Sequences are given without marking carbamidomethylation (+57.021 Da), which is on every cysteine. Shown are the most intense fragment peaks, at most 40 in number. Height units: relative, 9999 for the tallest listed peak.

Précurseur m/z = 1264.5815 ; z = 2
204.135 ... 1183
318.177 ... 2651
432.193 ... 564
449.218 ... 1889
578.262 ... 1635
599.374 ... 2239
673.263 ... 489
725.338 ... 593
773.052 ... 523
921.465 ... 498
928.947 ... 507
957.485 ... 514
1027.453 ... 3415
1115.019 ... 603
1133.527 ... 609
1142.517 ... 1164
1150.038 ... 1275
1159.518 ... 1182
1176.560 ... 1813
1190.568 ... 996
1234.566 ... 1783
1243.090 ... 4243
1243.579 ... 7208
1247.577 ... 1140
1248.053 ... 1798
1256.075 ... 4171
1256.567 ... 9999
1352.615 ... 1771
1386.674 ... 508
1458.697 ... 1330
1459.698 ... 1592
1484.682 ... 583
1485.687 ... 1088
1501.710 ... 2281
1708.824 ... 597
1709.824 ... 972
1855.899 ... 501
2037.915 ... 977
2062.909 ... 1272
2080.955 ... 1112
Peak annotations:
204.135 → y2 +GK
318.177 → y3 +N
449.218 → y4 +M
578.262 → y5 +E
725.338 → y6 +F
1027.453 → y9 +SNT
1352.615 → y12 +PID
1708.824 → y15 +SLR
1855.899 → y16 +F
1150.038 → y20++
673.263 → b5
1176.560 → b9
1386.674 → b11 +PI
1501.710 → b12 +D
432.193 → y4-NH3
2080.955 → y18-H2O
1159.518 → b9-NH3
1256.567 → b10-NH3
1484.682 → b12-NH3
2062.909 → b17-NH3
1256.075 → parent-NH3++
1709.824 → y15 M+1
Top hit: [Carbamyl]-WAENEFSLRPIDSNTFEMNGK (0.99)
Mods: carbamylation on the N-terminus
Error: +1.8 ppm
Species: Homo sapiens
Precursor neutral mass: 2527.148 Da
Residues the ladder does not order: A2-E5, S7-R9, P10-I11, S13-T15, G20-K21

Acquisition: Organism: Homo sapiens. The sample: strain: U2OS; treatment: hydroxyurea; time: 24 h; extract: His10-SUMO-2 conjugate purification (denaturing). The sample was digested using trypsin. For these spectra the fragmentation method was HCD.